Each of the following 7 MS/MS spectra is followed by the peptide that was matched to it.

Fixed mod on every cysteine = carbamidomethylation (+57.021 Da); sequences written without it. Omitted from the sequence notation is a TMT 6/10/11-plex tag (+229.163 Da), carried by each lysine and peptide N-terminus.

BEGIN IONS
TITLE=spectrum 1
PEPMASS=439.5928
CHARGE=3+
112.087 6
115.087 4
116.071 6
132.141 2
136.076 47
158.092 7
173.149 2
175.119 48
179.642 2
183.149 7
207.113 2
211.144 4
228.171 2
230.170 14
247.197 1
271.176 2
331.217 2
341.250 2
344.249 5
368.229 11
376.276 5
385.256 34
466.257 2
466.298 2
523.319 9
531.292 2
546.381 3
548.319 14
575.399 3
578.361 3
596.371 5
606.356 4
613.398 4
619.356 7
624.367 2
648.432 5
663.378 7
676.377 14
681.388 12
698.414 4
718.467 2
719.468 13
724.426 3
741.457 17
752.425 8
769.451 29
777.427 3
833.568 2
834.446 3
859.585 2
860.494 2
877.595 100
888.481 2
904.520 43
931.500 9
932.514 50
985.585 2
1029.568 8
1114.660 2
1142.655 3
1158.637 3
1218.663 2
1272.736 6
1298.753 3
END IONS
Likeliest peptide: RPGTGAYPLR (confidence 99%)
Precursor mass error: +0.2 ppm
Species: Staphylococcus aureus
Order not shown by the fragments: none
Annotation:
ion	m/z
imm R-NH3	112.087
imm Y	136.076
y1-NH3	158.092
y1	175.119
int PL-CO	183.149
int PL	211.144
intact tag	230.170
y2-NH3	271.176
y3-NH3	368.229
y3	385.256
y9++	466.257
b2-NH3	466.298
b3-NH3	523.319
y4-NH3	531.292
y4	548.319
y5	619.356
b4-NH3	624.367
y6	676.377
b5-NH3	681.388
b5	698.414
a6	741.457
b6-NH3	752.425
b6	769.451
y7	777.427
y8	834.446
a7	904.520
y9	931.500
b7	932.514
b8	1029.568
a9	1114.660
b9	1142.655

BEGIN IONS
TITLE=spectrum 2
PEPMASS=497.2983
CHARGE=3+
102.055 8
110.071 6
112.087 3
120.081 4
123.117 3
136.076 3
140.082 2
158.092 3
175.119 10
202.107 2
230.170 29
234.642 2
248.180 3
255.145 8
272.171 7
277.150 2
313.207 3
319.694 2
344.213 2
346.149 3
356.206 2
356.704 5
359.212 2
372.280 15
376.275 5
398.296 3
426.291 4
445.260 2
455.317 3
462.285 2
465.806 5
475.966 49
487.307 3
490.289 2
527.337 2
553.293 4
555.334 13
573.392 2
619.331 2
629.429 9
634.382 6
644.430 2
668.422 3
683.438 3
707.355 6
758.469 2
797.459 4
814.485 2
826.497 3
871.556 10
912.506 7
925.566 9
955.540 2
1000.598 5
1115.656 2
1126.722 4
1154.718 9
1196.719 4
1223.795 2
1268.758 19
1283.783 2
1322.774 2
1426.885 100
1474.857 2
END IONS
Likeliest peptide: M[Oxidation]IEIEKPR (confidence 90%)
Precursor mass error: -0.6 ppm
Species: Staphylococcus aureus
Order not shown by the fragments: M1-I2
Annotation:
ion	m/z
imm E	102.055
imm R-NH3	112.087
y1-NH3	158.092
y1	175.119
intact tag	230.170
y2-NH3	255.145
y2	272.171
b2-CH4SO	426.291
precursor-CH4SO+++	475.966
b2	490.289
b3-CH4SO	555.334
b3	619.331
y3	629.429
b4-CH4SO	668.422
y4	758.469
b5-CH4SO	797.459
y5	871.556
y6	1000.598
b6-CH4SO	1154.718

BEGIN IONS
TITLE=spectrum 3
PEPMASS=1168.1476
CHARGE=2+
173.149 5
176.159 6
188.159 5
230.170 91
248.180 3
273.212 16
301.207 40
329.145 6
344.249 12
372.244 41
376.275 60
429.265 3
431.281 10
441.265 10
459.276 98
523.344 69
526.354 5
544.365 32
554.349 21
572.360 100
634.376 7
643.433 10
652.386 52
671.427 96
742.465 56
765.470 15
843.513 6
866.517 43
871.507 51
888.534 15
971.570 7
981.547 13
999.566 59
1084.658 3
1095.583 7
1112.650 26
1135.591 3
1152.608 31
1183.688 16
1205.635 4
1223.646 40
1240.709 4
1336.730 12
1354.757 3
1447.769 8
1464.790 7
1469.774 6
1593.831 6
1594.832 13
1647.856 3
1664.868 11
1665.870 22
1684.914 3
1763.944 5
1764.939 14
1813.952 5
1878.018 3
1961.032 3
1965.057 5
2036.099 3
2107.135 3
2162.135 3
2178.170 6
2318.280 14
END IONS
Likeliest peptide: AASIVAEQIAGNDTIEFK (confidence 99%)
Precursor mass error: -1.3 ppm
Species: Staphylococcus aureus
Order not shown by the fragments: none
Annotation:
ion	m/z
intact tag	230.170
a1	273.212
b1	301.207
int AEQ	329.145
a2	344.249
b2	372.244
y1	376.275
a3	431.281
b3-H2O	441.265
b3	459.276
y2	523.344
a4	544.365
b4-H2O	554.349
b4	572.360
y3-H2O	634.376
a5	643.433
y3	652.386
b5	671.427
b6	742.465
y4	765.470
a7	843.513
y5	866.517
b7	871.507
a8	971.570
y6	981.547
b8	999.566
a9	1084.658
y7	1095.583
b9	1112.650
y8-NH3	1135.591
y8	1152.608
b10	1183.688
y9-H2O	1205.635
y9	1223.646
b11	1240.709
y10	1336.730
b12	1354.757
y11-NH3	1447.769
y11	1464.790
b13	1469.774
y12	1593.831
y13	1664.868
y14	1763.944

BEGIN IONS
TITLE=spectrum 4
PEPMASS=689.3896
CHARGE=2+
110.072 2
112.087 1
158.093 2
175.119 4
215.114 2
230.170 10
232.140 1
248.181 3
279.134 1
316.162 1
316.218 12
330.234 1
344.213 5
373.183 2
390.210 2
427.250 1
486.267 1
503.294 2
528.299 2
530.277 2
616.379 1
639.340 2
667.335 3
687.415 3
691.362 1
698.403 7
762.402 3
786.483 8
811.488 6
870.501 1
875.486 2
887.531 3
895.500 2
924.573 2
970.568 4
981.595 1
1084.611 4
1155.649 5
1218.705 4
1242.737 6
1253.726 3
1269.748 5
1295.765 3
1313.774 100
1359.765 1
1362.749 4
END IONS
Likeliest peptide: NM[Oxidation]TVAIIGTGR (confidence 99%)
Precursor mass error: -0.2 ppm
Order not shown by the fragments: G8-T9
Annotation:
ion	m/z
imm R-NH3	112.087
y1-NH3	158.093
y1	175.119
y2-NH3	215.114
intact tag	230.170
y2	232.140
y3-NH3	316.162
a1	316.218
b1	344.213
y4-NH3	373.183
y4	390.210
b2-CH4SO	427.250
y5-NH3	486.267
y5	503.294
b3-CH4SO	528.299
y6	616.379
y7	687.415
b4	691.362
b5-CH4SO	698.403
b5	762.402
y8	786.483
b6-CH4SO	811.488
y9-NH3	870.501
b6	875.486
y9	887.531
b7-CH4SO	924.573
b7-H2O	970.568
b8-CH4SO	981.595

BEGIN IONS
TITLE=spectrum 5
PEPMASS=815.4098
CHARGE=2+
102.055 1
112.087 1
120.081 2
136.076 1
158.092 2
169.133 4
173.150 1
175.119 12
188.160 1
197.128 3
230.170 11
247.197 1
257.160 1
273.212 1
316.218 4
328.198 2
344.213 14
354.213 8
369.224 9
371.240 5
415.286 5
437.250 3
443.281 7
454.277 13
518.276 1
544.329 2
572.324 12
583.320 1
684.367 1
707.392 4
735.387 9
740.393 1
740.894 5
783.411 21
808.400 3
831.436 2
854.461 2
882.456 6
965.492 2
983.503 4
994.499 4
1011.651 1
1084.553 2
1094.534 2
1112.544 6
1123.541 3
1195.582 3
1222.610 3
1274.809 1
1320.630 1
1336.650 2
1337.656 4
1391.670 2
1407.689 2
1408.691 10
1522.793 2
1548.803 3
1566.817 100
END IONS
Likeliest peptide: NVEYFTEM[Oxidation]PVR (confidence 99%)
Precursor mass error: -1.3 ppm
Order not shown by the fragments: P9-V10
Annotation:
ion	m/z
imm E	102.055
imm R-NH3	112.087
imm F	120.081
imm Y	136.076
y1-NH3	158.092
y1	175.119
intact tag	230.170
y2-NH3	257.160
a1	316.218
b1	344.213
y3-NH3	354.213
y3	371.240
a2	415.286
b2	443.281
y4-CH4SO	454.277
y4	518.276
a3	544.329
b3	572.324
y5-CH4SO	583.320
y6-CH4SO	684.367
a4	707.392
b4	735.387
precursor-CH4SO++	783.411
y7-CH4SO	831.436
a5	854.461
b5	882.456
b6-H2O	965.492
b6	983.503
y8-CH4SO	994.499
a7	1084.553
b7-H2O	1094.534
b7	1112.544
y9-CH4SO	1123.541
b8-CH4SO	1195.582
y10-CH4SO	1222.610

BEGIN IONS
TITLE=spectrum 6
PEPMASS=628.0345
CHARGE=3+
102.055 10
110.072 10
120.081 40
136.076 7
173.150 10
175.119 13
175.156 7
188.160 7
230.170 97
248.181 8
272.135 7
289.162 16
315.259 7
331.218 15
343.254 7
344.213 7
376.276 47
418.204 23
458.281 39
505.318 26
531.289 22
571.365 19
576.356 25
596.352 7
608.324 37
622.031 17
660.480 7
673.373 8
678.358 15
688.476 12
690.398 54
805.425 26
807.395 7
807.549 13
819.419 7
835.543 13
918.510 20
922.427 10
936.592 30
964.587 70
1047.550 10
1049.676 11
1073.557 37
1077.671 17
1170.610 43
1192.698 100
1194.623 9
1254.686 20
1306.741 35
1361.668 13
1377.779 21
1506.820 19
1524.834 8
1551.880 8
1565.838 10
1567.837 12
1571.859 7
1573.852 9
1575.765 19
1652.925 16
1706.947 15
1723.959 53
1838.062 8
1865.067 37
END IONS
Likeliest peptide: TKFELDNAEK (confidence 99%)
Precursor mass error: +0.0 ppm
Order not shown by the fragments: none
Annotation:
ion	m/z
imm E	102.055
imm F	120.081
intact tag	230.170
b1	331.218
y1	376.276
y2	505.318
y3	576.356
precursor-H2O+++	622.031
a2	660.480
y4-NH3	673.373
b2	688.476
y4	690.398
y5	805.425
a3	807.549
b3	835.543
y6	918.510
a4	936.592
b4	964.587
y7	1047.550
a5	1049.676
b5	1077.671
b6	1192.698
y8	1194.623
b7	1306.741
b8	1377.779
b9	1506.820
y9	1551.880

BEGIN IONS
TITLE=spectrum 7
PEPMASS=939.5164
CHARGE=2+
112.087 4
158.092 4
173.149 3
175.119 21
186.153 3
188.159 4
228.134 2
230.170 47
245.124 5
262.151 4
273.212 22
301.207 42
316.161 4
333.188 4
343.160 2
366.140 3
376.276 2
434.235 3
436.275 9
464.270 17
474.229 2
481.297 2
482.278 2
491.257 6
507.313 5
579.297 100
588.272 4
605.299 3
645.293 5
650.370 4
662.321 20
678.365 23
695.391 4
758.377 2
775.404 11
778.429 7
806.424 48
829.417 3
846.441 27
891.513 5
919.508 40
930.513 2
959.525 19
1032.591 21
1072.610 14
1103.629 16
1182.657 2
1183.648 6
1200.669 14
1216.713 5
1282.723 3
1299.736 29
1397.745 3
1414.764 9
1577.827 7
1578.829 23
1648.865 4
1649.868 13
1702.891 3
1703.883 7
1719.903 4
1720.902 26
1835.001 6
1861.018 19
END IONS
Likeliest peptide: AYDVQLIAIGNGTASR (confidence 99%)
Precursor mass error: -1.4 ppm
Order not shown by the fragments: none
Annotation:
ion	m/z
imm R-NH3	112.087
y1-NH3	158.092
y1	175.119
int VQ	228.134
intact tag	230.170
y2-NH3	245.124
y2	262.151
a1	273.212
b1	301.207
y3-NH3	316.161
y3	333.188
int DVQ	343.160
y4	434.235
a2	436.275
b2	464.270
y5-NH3	474.229
y5	491.257
b3	579.297
y6-NH3	588.272
y6	605.299
y7-NH3	645.293
y13++	650.370
y7	662.321
b4	678.365
y8-NH3	758.377
y8	775.404
a5	778.429
b5	806.424
y9-NH3	829.417
y9	846.441
a6	891.513
b6	919.508
precursor-H2O++	930.513
y10	959.525
b7	1032.591
y11	1072.610
b8	1103.629
y12-H2O	1182.657
y12-NH3	1183.648
y12	1200.669
b9	1216.713
y13	1299.736
y14-NH3	1397.745
y14	1414.764
y15	1577.827

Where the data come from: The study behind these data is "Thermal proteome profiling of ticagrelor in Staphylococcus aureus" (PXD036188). The sample was taken from Staphylococcus aureus. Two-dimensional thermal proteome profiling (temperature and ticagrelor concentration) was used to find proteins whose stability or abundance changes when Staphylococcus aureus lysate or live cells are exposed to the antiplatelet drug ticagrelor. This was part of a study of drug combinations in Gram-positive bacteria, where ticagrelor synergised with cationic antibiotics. Cells or lysate treated with ticagrelor doses, heated across a temperature range; soluble protein collected, processed by modified SP3, trypsin-digested, TMT-labelled, analysed by shotgun LC-MS/MS on a Q Exactive Orbitrap. Cleavage enzyme: trypsin. The instrument was Q Exactive.